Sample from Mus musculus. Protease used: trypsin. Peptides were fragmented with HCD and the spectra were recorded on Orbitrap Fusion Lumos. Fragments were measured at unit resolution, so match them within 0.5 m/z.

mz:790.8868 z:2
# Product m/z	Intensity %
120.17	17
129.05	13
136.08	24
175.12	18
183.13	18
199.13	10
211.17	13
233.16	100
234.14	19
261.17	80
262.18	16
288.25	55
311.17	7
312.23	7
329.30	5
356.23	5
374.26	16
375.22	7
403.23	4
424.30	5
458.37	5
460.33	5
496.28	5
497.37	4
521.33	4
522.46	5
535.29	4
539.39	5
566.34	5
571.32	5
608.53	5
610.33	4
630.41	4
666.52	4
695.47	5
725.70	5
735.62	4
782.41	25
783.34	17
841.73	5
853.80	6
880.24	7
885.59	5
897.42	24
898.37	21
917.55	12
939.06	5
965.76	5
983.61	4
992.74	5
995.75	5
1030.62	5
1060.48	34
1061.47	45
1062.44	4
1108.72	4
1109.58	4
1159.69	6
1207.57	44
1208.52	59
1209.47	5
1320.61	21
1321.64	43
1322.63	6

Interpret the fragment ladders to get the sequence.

The precursor is at m/z 790.8868, its charge is 2+, and its neutral mass is 1579.759 Da.

The y series goes from the C-terminus, and its starting value is water plus a proton (19.018):
y1 175.12: +156.10 = R
y2 288.25: +113.13 = L/I
y3 403.23: +114.98 = D
y4 566.34: +163.11 = Y
y5 695.47: +129.13 = E
y6 782.41: +86.94 = S
y7 897.42: +115.01 = D
y8 1060.48: +163.06 = Y
y9 1207.57: +147.09 = F
y10 1320.61: +113.04 = L/I
Last y -> MH+ (whole peptide): 260.16 = maybe E + M, or F + L/I, or L/I + M(+15.99), or P + Y; order not shown

In the b series, reading runs from the N-terminus and begins at a proton (1.007):
b2 261.17: +260.16 = maybe E + M, or F + L/I, or L/I + M(+15.99), or P + Y; order not shown
b3 374.26: +113.09 = L/I
b4 521.33: +147.07 = F

From these steps alone: <260.16>LFYDSEYDLR. L = Leu or Ile.

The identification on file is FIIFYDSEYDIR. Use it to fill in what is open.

260.16: FI, 260.152 by calculation
Whole peptide: calculated 1579.756 Da, measured 1579.759.

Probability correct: 0.99
Peak annotations: y(1) at 175.12 | y(2) at 288.25 | y(3) at 403.23 | y(4) at 566.34 | y(5) at 695.47 | y(6) at 782.41 | y(7) at 897.42 | y(8) at 1060.48 | y(9) at 1207.57 | y(10) at 1320.61 | b(2) at 261.17 | b(3) at 374.26 | b(4) at 521.33 | b(3)-H2O at 356.23 | b(5)-H2O at 666.52 | a(2) at 233.16 | immonium Y at 136.08